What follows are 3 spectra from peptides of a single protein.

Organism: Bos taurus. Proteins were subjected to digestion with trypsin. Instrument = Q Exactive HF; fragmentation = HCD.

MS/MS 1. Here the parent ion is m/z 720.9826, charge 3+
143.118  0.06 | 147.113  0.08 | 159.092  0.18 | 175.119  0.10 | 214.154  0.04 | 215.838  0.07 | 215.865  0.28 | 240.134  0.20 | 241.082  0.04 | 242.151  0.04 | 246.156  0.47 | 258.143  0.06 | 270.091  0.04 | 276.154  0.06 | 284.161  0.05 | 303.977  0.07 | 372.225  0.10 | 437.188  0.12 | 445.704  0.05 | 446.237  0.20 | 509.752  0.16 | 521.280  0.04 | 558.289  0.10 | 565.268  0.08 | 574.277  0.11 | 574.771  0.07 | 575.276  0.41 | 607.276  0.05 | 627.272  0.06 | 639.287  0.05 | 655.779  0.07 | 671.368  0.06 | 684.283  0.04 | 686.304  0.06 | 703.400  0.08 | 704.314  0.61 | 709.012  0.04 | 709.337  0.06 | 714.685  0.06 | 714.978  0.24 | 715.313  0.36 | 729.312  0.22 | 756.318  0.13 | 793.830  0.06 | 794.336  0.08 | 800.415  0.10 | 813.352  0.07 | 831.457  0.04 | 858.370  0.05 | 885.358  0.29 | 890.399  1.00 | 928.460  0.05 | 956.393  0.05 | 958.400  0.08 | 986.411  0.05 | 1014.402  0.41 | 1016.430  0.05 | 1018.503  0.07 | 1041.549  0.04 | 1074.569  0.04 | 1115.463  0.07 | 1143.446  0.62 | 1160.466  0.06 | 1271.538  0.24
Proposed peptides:
1. [Gln->pyro-Glu]-QTEREEEEEKWEEAEAR: 0.99
Ions assigned: 159.092 W immonium, 175.119 y1+, 240.134 int(EK-H2O), 246.156 y2+, 258.143 int(EK), 437.188 y7-NH3++, 445.704 y7++, 446.237 y4+, 509.752 y8++, 565.268 y9-H2O++, 574.277 y9++, 575.276 y5+, 607.276 y14+++, 627.272 b5+, 686.304 y6-H2O+, 704.314 y6+, 714.978 prec-H2O+++, 715.313 prec-NH3+++, 729.312 b11++, 756.318 b6+, 793.830 b12++, 794.336 b12++ 13C, 885.358 b7+, 890.399 y7+, 958.400 b15++, 986.411 a8+, 1014.402 b8+, 1018.503 y8+, 1143.446 b9+, 1271.538 b10+

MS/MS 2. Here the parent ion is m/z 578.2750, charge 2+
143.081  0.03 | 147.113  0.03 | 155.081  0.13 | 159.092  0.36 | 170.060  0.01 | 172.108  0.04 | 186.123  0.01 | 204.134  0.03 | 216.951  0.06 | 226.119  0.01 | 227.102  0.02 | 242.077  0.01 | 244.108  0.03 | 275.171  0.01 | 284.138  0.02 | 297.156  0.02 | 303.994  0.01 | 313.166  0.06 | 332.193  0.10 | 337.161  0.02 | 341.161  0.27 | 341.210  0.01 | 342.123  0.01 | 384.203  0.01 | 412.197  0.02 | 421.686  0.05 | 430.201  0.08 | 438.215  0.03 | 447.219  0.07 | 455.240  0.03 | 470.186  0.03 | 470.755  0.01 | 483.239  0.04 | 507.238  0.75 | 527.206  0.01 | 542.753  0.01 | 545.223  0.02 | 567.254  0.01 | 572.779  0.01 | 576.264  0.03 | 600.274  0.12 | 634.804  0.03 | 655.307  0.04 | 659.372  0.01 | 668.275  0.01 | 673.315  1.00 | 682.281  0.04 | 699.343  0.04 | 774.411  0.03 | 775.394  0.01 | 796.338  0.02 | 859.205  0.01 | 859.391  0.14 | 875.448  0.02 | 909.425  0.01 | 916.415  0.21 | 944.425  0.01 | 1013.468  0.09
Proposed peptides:
1. AAPGWPEDGAGK: 0.99
Ions assigned: 143.081 b2+, 147.113 y1+, 155.081 int(PG), 159.092 W immonium, 186.123 y2-H2O+, 204.134 y2+, 226.119 int(APG), 227.102 int(PE), 244.108 int(GW), 275.171 y3+, 284.138 int(WP), 297.156 b4+, 332.193 y4+, 337.161 y7++, 341.161 int(PGW), 412.197 int(APGW), 421.686 y8-NH3++, 430.201 y8++, 438.215 int(PGWP), 447.219 y5+, 455.240 a5+, 470.186 int(PEDGA), 483.239 b5+, 507.238 y10++, 527.206 int(PEDGAG), 542.753 y11++, 567.254 int(PGWPE), 576.264 y6+, 655.307 y7-H2O+, 673.315 y7+, 682.281 int(PGWPED), 859.391 y8+, 916.415 y9+, 1013.468 y10+

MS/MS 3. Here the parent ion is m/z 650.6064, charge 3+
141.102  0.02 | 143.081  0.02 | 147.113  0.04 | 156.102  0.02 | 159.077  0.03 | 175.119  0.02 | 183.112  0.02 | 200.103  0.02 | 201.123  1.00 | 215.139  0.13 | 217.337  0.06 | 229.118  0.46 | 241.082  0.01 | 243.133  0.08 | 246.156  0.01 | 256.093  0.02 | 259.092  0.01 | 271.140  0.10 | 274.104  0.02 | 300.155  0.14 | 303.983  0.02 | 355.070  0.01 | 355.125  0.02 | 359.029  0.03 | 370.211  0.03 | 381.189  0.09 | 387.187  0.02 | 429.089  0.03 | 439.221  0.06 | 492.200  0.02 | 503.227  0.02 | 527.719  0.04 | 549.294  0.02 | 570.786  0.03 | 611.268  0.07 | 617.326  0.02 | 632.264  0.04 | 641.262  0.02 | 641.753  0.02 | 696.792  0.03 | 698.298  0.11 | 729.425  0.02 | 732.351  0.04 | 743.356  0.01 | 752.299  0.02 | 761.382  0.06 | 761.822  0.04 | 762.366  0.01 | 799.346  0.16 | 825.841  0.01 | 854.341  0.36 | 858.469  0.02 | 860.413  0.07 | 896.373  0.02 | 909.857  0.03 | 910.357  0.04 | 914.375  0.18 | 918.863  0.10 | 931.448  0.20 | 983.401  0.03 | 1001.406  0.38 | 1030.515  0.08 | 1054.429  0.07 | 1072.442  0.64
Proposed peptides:
1. LEGEEEEEEDPDRSMR: 0.99
Ions assigned: 175.119 y1+, 215.139 a2+, 243.133 b2+, 300.155 b3+, 381.189 y6++, 503.227 y8++, 549.294 y4+, 632.264 y10++, 696.792 y11++, 743.356 y6-H2O+, 752.299 y12-H2O++, 761.382 y6+, 825.841 y13++, 854.341 y14++, 909.857 y15-H2O++, 910.357 y15-NH3++, 918.863 y15++
Probably co-isolated: DIASDTSGDYEK [z=2] - 147.113 y1+, 229.118 b2+, 387.187 b4+, 439.221 y3+, 611.268 y5+, 698.298 y6+, 799.346 y7+, 914.375 y8+, 1001.406 y9+, 1072.442 y10+

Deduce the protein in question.
Chromogranin-A (CHGA, P05059).

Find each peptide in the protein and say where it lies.
QTEREEEEEKWEEAEAR (221-237), AAPGWPEDGAGK (266-277), LEGEEEEEEDPDRSMR (350-365).

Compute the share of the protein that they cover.
45 of 449 residues; coverage 10%.